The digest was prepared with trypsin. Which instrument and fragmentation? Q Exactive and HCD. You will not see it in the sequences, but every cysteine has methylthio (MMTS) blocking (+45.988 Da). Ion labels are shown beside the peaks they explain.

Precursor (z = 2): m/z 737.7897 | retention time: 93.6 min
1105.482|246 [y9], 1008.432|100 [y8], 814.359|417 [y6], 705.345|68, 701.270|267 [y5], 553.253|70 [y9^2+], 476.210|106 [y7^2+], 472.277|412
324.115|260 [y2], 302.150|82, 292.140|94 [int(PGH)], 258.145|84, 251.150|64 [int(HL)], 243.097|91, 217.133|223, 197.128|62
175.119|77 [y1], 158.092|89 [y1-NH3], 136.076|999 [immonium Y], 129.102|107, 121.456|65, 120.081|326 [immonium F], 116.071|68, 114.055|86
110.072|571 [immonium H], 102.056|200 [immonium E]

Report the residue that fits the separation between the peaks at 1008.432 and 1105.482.
The residue mass of proline (P) is 97.053, which matches the gap of 97.050.

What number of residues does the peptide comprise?
Residues: 12.

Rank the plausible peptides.
CGYPGHLTFECR (confident, 99%)

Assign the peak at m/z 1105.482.
The m/z 1105.482 peak is y9, meaning the last 9 residues (PGHLTFECR), charge 1+.

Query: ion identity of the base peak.
m/z 136.076 is labelled immonium Y, which refers to the immonium ion of tyrosine.